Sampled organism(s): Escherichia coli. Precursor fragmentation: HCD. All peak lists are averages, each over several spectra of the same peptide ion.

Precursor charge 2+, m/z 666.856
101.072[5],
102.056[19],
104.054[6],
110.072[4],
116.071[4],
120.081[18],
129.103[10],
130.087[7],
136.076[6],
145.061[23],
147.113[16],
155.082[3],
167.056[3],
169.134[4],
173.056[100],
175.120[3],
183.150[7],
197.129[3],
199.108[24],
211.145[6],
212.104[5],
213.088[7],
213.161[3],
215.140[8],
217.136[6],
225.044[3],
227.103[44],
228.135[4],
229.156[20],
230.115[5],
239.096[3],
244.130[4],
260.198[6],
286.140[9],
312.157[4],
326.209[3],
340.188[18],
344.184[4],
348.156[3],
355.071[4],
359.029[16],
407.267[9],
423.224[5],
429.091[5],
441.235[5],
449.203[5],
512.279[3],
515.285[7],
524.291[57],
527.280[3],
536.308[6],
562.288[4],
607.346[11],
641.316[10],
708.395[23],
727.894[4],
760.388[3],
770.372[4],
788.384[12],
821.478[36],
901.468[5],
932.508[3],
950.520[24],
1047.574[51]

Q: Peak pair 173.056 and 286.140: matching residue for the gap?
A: Peak-to-peak difference 113.084; matches leucine or isoleucine (L/I), residue mass 113.084.

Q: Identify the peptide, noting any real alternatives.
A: (carb)-ELPELTAEFIK (firm, 99%)

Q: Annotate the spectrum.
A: 102.06 -> imm E, 120.08 -> imm F, 129.10 -> y1-H2O, 130.09 -> y1-NH3, 145.06 -> a1, 147.11 -> y1, 173.06 -> b1, 183.15 -> internal-LP-CO, 197.13 -> internal-LT-H2O, 199.11 -> internal-PE-CO, 211.15 -> internal-LP, 215.14 -> internal-LT, 227.10 -> internal-PE, 260.20 -> y2, 286.14 -> b2, 340.19 -> internal-LPE, 344.18 -> internal-ELT, 348.16 -> internal-AEF, 407.27 -> y3, 441.24 -> internal-PELT, 449.20 -> internal-TAEF, 512.28 -> internal-PELTA, 515.29 -> y9-H2O 2+, 524.29 -> y9 2+, 536.31 -> y4, 607.35 -> y5, 641.32 -> internal-PELTAE, 708.40 -> y6, 821.48 -> y7, 932.51 -> y8-H2O, 950.52 -> y8, 1047.57 -> y9

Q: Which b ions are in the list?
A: b1 and b2.

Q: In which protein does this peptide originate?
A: Trigger factor (tig, P0A850), residues 244 to 254.

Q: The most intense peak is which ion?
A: The ion observed at m/z 173.056 is b1. It represents the first residue (E), charge 1+.